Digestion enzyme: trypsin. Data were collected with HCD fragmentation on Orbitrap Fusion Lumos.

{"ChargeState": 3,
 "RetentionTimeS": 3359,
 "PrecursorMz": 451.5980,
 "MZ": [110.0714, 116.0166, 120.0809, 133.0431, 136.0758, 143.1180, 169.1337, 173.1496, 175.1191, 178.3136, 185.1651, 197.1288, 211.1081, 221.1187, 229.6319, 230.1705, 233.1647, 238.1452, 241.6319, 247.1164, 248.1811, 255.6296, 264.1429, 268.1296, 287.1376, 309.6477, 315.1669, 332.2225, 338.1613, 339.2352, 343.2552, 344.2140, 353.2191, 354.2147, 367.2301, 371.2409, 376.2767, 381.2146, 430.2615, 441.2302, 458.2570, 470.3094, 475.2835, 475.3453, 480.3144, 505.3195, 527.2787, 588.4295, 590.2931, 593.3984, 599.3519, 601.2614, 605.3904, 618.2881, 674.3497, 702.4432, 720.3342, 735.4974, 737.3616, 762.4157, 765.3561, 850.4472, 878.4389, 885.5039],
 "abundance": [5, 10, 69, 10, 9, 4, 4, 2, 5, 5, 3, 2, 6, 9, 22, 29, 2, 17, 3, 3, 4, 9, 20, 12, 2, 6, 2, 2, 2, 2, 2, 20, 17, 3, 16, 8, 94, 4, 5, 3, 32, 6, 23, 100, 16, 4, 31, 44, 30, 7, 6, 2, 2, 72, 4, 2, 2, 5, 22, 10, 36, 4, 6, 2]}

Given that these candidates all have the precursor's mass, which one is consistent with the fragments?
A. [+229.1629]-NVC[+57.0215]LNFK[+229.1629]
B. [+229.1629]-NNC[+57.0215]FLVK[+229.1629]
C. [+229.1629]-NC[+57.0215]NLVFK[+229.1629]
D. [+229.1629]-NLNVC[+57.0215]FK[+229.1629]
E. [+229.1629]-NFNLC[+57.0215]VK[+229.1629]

B, which is [+229.1629]-NNC[+57.0215]FLVK[+229.1629].

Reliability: firm, 99%
Fragment assignments: imm. F at 120.0809, imm. C(cam) at 133.0431, whole tag at 230.1705, b1 at 344.2140, y1 at 376.2767, a2 at 430.2615, b2-17 at 441.2302, b2 at 458.2570, y2 at 475.3453, y3 at 588.4295, a3 at 590.2931, b3-17 at 601.2614, b3 at 618.2881, y4 at 735.4974, a4 at 737.3616, b4 at 765.3561, a5 at 850.4472, b5 at 878.4389